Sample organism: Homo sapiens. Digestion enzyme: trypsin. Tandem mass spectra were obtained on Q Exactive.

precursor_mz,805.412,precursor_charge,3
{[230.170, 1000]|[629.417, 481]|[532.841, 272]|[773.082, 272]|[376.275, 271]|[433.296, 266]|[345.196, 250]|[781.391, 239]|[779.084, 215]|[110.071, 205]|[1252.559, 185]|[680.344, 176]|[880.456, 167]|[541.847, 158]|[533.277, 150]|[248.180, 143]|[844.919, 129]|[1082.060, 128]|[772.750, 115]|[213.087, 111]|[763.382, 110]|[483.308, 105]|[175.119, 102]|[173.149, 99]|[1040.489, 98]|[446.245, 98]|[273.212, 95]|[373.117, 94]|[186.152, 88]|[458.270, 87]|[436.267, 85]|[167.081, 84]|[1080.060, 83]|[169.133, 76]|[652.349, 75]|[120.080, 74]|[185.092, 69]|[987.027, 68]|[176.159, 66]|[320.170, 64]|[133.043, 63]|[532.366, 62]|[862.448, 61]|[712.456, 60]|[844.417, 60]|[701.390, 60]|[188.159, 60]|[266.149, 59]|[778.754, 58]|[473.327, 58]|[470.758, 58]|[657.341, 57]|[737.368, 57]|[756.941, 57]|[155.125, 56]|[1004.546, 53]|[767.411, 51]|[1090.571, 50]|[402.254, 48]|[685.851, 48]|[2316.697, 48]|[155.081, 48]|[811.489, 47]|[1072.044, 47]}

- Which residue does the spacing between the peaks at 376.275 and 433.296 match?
  The gap is 57.021, which matches glycine (G), residue mass 57.021.

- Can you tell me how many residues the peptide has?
  17 residues in total.

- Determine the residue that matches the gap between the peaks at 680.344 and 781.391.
  The step is 101.047; threonine (T) has residue mass 101.048 and matches it.

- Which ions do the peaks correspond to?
  376.275 → y1 +K(tmt)
433.296 → y2 +G
532.366 → y3 +V
629.417 → y4 +P
345.196 → b1 +(tmt)-D
446.245 → b2 +T
533.277 → b3 +S
680.344 → b4 +F
781.391 → b5 +T
880.456 → b6 +V
1040.489 → b7 +C(cam)
1252.559 → b9 +PD
712.456 → y5-H3PO4
483.308 → y7-H3PO4^2
532.841 → y8-H3PO4^2
763.382 → b5-H2O
862.448 → b6-H2O
844.417 → b13-H3PO4^2
652.349 → a4
772.750 → precursor-H3PO4^3
185.092 → internal-PD-CO
213.087 → internal-PD
373.117 → internal-C(cam)PD
120.080 → imm. F
133.043 → imm. C(cam)
230.170 → tag ion
773.082 → precursor-H3PO4^3+i

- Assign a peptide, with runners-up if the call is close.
  (tmt)-DTSFTVC(cam)PDVPRT(ph)PVGK(tmt), firm

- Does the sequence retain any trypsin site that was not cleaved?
  1, on the C-terminal side of R12.